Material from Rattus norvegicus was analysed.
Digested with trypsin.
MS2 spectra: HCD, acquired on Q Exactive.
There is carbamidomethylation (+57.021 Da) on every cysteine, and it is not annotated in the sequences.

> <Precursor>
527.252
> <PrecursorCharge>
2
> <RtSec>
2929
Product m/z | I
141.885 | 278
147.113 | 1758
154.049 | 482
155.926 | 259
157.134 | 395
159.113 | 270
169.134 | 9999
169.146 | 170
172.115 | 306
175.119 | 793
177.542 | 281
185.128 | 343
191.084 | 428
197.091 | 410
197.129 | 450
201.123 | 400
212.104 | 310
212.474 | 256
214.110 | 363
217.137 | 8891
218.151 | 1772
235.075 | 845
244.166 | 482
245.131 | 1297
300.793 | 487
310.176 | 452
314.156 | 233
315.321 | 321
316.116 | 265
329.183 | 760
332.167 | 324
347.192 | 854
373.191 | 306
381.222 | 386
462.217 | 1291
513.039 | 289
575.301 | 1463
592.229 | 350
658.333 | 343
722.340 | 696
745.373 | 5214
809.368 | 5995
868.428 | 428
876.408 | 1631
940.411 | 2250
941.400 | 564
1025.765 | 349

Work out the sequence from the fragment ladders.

A neutral mass of 1052.489 Da follows from the precursor at m/z 527.252 with charge 2+.

Here is the y series, read from the C-terminus and starting from water plus a proton (19.018):
y1 147.113: +128.095 = K
y2 218.151: +71.038 = A
y3 347.192: +129.041 = E
y4 462.217: +115.025 = D
y5 575.301: +113.084 = L/I
y6 722.340: +147.039 = M(+15.99)
y7 809.368: +87.028 = S
y8 940.411: +131.043 = M
End of the y ladder to MH+: 113.09 = L/I

b series, read from the N-terminus, starting from a proton (1.007):
b2 245.131: +244.124 = perhaps F + P, or L/I + M (order unknown)
b3 332.167: +87.036 = S

The sequence assigned to this spectrum is IMSM[+15.9949]IDEAK, and its computed mass is 1052.488 Da. Telling L from I takes more than these masses.

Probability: 0.99
Annotated peaks: 147.113 y1, 201.123 y2-NH3, 217.137 a2, 218.151 y2, 235.075 internal SM[+15.9949], 245.131 b2, 314.156 b3-H2O, 316.116 internal DEA, 329.183 y3-H2O, 332.167 b3, 347.192 y3, 462.217 y4, 575.301 y5, 722.340 y6, 745.373 y7-CH4SO, 809.368 y7, 876.408 y8-CH4SO, 940.411 y8